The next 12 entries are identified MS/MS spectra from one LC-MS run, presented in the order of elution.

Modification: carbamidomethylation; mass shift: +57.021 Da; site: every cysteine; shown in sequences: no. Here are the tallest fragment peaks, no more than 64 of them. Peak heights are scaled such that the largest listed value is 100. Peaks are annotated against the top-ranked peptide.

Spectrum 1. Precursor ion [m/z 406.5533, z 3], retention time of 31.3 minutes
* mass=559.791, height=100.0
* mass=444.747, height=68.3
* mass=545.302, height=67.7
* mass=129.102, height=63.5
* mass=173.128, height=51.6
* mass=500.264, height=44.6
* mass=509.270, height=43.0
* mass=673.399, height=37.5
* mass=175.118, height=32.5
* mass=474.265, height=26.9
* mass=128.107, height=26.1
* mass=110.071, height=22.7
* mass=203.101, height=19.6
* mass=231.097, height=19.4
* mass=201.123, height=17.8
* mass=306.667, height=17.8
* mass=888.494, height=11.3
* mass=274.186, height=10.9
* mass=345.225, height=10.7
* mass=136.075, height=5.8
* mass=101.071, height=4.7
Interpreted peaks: 175.118 -> y1, 274.186 -> y2, 345.225 -> y3, 474.265 -> y4, 545.302 -> y5, 673.399 -> y6, 888.494 -> y8, 444.747 -> y8++, 509.270 -> y9++, 559.791 -> y10++, 201.123 -> b2, 500.264 -> y9-H2O++, 173.128 -> a2, 203.101 -> int TE-CO, 231.097 -> int TE, 101.071 -> immonium Q
Possible identities:
* VTESQKAEAVR, 99%
Modified residues: none
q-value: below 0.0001
Precursor neutral mass: 1216.638 Da

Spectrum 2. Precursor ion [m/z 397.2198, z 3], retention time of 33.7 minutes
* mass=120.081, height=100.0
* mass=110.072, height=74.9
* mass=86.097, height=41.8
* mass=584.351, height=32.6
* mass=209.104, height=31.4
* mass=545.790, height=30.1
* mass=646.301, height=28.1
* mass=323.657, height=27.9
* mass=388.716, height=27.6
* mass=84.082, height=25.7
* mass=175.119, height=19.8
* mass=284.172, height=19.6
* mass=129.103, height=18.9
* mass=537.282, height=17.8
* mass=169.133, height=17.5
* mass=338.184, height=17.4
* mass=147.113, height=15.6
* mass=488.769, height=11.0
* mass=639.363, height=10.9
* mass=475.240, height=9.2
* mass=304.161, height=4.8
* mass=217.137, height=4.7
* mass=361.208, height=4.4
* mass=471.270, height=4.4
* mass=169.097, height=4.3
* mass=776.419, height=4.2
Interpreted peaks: 147.113 -> y1, 284.172 -> y2, 639.363 -> y6, 776.419 -> y7, 388.716 -> y7++, 488.769 -> y9++, 545.790 -> y10++, 129.103 -> y1-H2O, 537.282 -> y10-NH3++, 338.184 -> int SLH, 84.082 -> immonium K-NH3, 86.097 -> immonium L/I, 110.072 -> immonium H
Possible identities:
* VNSLHGQGLHK, 99%
Modified residues: none
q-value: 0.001
Precursor neutral mass: 1188.638 Da

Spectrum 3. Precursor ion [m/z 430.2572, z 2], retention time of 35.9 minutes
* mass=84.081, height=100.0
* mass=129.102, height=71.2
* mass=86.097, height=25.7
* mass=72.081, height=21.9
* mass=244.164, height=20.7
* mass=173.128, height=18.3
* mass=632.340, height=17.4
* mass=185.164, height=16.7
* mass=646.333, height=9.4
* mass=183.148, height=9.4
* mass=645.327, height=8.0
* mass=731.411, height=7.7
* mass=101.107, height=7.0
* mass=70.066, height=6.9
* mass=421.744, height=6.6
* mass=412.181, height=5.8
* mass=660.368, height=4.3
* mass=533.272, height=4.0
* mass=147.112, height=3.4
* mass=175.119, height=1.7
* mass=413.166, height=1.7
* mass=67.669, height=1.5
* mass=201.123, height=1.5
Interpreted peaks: 147.112 -> y1, 244.164 -> y2, 533.272 -> y5, 632.340 -> y6, 731.411 -> y7, 129.102 -> y1-H2O, 101.107 -> a1, 421.744 -> precursor-NH3++, 70.066 -> immonium P, 72.081 -> immonium V, 84.081 -> immonium K-NH3
Possible identities:
* KVVSMAPK, 99%
Modified residues: none
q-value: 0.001
Precursor neutral mass: 858.500 Da

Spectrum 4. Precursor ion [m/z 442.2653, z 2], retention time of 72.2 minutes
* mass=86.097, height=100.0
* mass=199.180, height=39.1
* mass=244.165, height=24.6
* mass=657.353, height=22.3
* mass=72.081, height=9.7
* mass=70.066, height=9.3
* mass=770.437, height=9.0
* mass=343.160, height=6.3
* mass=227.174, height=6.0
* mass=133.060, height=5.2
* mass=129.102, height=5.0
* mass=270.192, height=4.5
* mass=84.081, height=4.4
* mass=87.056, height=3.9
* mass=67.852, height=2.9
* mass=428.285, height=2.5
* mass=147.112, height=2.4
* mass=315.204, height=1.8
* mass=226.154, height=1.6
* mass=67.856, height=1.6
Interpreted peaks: 147.112 -> y1, 244.165 -> y2, 315.204 -> y3, 428.285 -> y4, 657.353 -> y6, 770.437 -> y7, 227.174 -> b2, 129.102 -> y1-H2O, 226.154 -> y2-H2O, 199.180 -> a2, 343.160 -> int IND, 70.066 -> immonium P, 84.081 -> immonium K-NH3, 86.097 -> immonium L/I, 87.056 -> immonium N
Possible identities:
* IINDLAPK, 99%
Modified residues: none
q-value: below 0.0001
Precursor neutral mass: 882.516 Da

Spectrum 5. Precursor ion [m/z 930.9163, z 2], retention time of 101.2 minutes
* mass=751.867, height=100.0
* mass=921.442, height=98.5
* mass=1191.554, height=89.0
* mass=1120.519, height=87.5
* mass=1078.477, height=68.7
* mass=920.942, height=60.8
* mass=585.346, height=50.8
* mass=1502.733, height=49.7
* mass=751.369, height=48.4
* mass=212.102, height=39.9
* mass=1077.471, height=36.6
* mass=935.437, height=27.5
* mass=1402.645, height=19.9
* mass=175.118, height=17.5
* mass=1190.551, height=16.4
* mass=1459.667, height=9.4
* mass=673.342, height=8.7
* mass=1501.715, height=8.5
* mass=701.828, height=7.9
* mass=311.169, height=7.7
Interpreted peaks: 175.118 -> y1, 673.342 -> y6, 935.437 -> y8, 1120.519 -> y10, 1191.554 -> y11, 1402.645 -> y13, 701.828 -> y13++, 1459.667 -> y14
Possible identities:
* ASDQGPNAGQFDNGPVMR, 90%
Modified residues: none
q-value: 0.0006
Precursor neutral mass: 1859.818 Da

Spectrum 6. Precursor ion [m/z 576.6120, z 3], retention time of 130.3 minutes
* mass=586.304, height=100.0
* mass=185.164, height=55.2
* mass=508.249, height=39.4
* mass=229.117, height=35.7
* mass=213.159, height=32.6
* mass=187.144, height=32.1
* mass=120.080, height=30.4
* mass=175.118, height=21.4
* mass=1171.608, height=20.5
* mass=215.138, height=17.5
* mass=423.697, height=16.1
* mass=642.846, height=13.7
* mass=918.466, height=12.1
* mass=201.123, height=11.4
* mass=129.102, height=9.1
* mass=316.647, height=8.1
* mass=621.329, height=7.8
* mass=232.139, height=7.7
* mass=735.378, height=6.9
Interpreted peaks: 175.118 -> y1, 232.139 -> y2, 508.249 -> y4, 621.329 -> y5, 735.378 -> y6, 316.647 -> b5++, 423.697 -> b7++, 120.080 -> immonium F
Possible identities:
* THHQQVDFNIFEGR, 99%
Modified residues: none
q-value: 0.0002
Precursor neutral mass: 1726.814 Da

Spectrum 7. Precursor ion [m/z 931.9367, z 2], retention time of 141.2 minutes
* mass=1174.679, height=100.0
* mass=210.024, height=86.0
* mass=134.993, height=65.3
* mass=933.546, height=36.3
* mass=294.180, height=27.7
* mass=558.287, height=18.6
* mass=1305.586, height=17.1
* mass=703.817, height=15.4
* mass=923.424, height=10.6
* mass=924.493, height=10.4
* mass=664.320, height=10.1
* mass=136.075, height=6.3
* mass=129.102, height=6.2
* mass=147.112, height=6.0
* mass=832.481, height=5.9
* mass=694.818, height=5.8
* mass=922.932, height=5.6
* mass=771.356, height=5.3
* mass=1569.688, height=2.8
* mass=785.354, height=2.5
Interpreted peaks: 147.112 -> y1, 294.180 -> y2, 558.287 -> y4, 664.320 -> y10++, 1305.586 -> b11, 703.817 -> b12++, 1569.688 -> b13, 785.354 -> b13++, 129.102 -> y1-H2O, 694.818 -> b12-H2O++, 922.932 -> precursor-H2O++, 923.424 -> precursor-NH3++, 136.075 -> immonium Y
Possible identities:
* SLYGDHDRFVDTYFK, 90%
Modified residues: none
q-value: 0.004
Precursor neutral mass: 1861.859 Da

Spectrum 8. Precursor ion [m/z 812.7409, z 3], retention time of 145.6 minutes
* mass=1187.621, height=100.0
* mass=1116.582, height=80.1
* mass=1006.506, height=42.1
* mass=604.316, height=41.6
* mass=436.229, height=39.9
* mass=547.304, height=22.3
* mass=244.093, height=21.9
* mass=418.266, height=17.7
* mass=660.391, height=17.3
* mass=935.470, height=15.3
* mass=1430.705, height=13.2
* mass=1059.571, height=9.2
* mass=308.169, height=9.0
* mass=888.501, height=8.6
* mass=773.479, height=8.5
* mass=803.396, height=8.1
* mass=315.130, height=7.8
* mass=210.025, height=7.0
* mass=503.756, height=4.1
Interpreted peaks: 418.266 -> y4, 547.304 -> y5, 660.391 -> y6, 773.479 -> y7, 888.501 -> y8, 1059.571 -> y10, 1116.582 -> y11, 1187.621 -> y12, 1430.705 -> y14, 308.169 -> b3, 436.229 -> b4, 604.316 -> b6, 935.470 -> b9, 1006.506 -> b10, 503.756 -> b10++, 244.093 -> int DQ, 315.130 -> int ADQ
Possible identities:
* GIHQPAPSFADQAGGNDLLETGIK, 99%
Modified residues: none
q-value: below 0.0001
Precursor neutral mass: 2435.201 Da

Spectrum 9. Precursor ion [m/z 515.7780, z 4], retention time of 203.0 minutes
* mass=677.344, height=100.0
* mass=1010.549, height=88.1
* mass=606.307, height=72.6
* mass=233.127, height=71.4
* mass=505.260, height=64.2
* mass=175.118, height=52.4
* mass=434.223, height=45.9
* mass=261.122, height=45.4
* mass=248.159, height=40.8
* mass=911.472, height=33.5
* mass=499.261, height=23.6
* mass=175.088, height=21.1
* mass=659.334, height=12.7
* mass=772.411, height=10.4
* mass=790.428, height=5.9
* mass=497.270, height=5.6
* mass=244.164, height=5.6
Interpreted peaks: 248.159 -> y2, 434.223 -> y4, 505.260 -> y5, 606.307 -> y6, 677.344 -> y7, 790.428 -> y8, 1010.549 -> b9, 659.334 -> y7-H2O, 772.411 -> y8-H2O, 175.088 -> a2, 233.127 -> int PY-CO, 261.122 -> int PY
Possible identities:
* AMLMHLTLVPYIATAGETK, 90%
Modified residues: none
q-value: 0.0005
Precursor neutral mass: 2059.083 Da

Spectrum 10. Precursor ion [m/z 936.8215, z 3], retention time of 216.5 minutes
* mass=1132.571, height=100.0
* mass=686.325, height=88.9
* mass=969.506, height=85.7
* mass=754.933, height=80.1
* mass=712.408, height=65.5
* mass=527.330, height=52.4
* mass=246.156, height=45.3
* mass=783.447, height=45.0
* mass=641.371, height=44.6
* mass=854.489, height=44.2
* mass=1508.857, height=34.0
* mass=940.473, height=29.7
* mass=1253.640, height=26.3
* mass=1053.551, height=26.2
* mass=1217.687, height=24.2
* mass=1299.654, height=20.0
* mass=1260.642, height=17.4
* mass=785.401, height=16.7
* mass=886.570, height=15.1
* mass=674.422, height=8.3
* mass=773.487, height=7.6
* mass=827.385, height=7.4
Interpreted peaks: 246.156 -> y2, 527.330 -> y5, 641.371 -> y6, 712.408 -> y7, 783.447 -> y8, 854.489 -> y9, 969.506 -> y10, 1132.571 -> y11, 1260.642 -> y12, 827.385 -> b8, 940.473 -> b9, 1053.551 -> b10
Possible identities:
* LAQDAAQELLIDGPLQYDAAANPAIAR, 90%
Modified residues: none
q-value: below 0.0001
Precursor neutral mass: 2807.443 Da

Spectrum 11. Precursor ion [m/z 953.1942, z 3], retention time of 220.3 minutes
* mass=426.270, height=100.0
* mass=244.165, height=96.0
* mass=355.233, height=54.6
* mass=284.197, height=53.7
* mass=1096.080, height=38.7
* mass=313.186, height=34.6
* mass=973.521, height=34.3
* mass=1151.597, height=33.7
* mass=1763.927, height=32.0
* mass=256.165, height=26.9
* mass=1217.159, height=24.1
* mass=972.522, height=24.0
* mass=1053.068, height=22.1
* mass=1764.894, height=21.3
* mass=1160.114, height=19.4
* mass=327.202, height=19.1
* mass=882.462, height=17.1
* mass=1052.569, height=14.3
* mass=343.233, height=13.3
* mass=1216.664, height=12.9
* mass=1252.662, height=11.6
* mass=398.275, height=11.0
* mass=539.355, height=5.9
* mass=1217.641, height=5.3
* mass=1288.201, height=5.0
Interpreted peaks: 244.165 -> y2, 343.233 -> y3, 1763.927 -> y16, 882.462 -> y16++, 1052.569 -> y20++, 1096.080 -> y21++, 1160.114 -> y22++, 1216.664 -> y23++, 284.197 -> b3, 355.233 -> b4, 426.270 -> b5, 539.355 -> b6, 1151.597 -> y22-NH3++, 398.275 -> a5, 256.165 -> int IAA, 313.186 -> int AIQ, 1053.068 -> y20++ isotope, 1217.159 -> y23++ isotope
Possible identities:
* AVIAAIQSGALVGAETEHLDIINLDVPK, 90%
Modified residues: none
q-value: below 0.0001
Precursor neutral mass: 2856.561 Da

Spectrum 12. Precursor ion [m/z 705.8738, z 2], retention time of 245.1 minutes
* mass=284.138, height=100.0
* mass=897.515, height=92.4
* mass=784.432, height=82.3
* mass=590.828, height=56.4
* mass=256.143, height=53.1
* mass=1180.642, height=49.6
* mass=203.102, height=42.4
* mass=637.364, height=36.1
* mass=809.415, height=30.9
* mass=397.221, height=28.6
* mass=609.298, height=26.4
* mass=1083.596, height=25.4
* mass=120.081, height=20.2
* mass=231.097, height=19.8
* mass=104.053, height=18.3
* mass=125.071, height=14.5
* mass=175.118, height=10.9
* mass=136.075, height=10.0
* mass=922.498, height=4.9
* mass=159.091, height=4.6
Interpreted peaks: 175.118 -> y1, 637.364 -> y5, 784.432 -> y6, 897.515 -> y7, 1083.596 -> y8, 1180.642 -> y9, 590.828 -> y9++, 231.097 -> b2, 609.298 -> b5-H2O, 203.102 -> a2, 256.143 -> int PW-CO, 284.138 -> int PW, 397.221 -> int PWL, 120.081 -> immonium F, 159.091 -> immonium W
Possible identities:
* TEPWLFFITTR, 99%
Modified residues: none
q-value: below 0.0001
Precursor neutral mass: 1409.733 Da

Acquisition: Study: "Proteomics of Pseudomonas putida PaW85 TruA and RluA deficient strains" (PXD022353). The sample material stems from Pseudomonas putida KT2440. Conditions of this sample: strain: PaW85 (KT2440 isogenic); material: whole cells; genotype: rluA deletion; medium: M9 glucose + casamino acids; time: mid-log phase. Digestion was done with trypsin. For these measurements the instrument was LTQ Orbitrap XL.